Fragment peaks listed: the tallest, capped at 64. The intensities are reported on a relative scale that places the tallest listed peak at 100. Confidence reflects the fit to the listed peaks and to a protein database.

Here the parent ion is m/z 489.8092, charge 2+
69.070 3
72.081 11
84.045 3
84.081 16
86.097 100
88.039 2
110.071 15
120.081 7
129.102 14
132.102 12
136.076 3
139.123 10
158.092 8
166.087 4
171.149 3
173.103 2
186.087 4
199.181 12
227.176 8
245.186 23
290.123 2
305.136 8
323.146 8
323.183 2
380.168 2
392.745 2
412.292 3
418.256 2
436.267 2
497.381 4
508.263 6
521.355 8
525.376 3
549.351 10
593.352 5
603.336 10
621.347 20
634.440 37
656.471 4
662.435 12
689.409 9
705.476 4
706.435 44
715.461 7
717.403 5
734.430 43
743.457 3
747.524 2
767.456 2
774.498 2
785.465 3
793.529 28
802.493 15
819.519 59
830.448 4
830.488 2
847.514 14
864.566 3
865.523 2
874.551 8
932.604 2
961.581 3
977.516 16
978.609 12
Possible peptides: {"NAHGKIIIL": "near certain, 99%"}
Formula: C45H79N13O11 | Monoisotopic mass: 977.6022 Da | Precursor error: +1.7 ppm | Intensity explained: 66% | Bond coverage: 8 of 8 | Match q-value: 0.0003 | Protein match: Centrosomal protein of 41 kDa (CEP41, Q9BYV8) | Protein positions: 216-224 | Taxon: Homo sapiens | Observed mass: 977.604 Da
Peaks accounted for: 132.10 [y1], 245.19 [y2], 656.47 [y6], 793.53 [y7], 864.57 [y8], 186.09 [b2], 323.15 [b3], 380.17 [b4], 508.26 [b5], 621.35 [b6], 734.43 [b7], 847.51 [b8], 227.18 [y2-H2O], 305.14 [b3-H2O], 603.34 [b6-H2O], 717.40 [b7-NH3], 830.49 [b8-NH3], 158.09 [a2], 593.35 [a6], 706.44 [a7], 819.52 [a8], 978.61 [prec], 323.18 [int. HGK], 412.29 [int. GKII], 436.27 [int. HGKI], 84.08 [Imm-K-NH3], 86.10 [Imm-L/I], 110.07 [Imm-H]

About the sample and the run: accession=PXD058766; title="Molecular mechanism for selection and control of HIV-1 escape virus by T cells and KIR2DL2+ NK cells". The study's record names Homo sapiens and Human immunodeficiency virus 1. Sample details: strain: CD4.221-C*12:02; material: B lymphoblastoid cells; treatment: HIV-1 NL4-3 PolV472A infection; genotype: virus Pol V472A mutant; time: 3 days post infection; extract: HLA class I peptides (W6/32 immunoprecipitation); fraction: even fraction pool. The peptides were measured without protease digestion. Instrument: Q Exactive HF.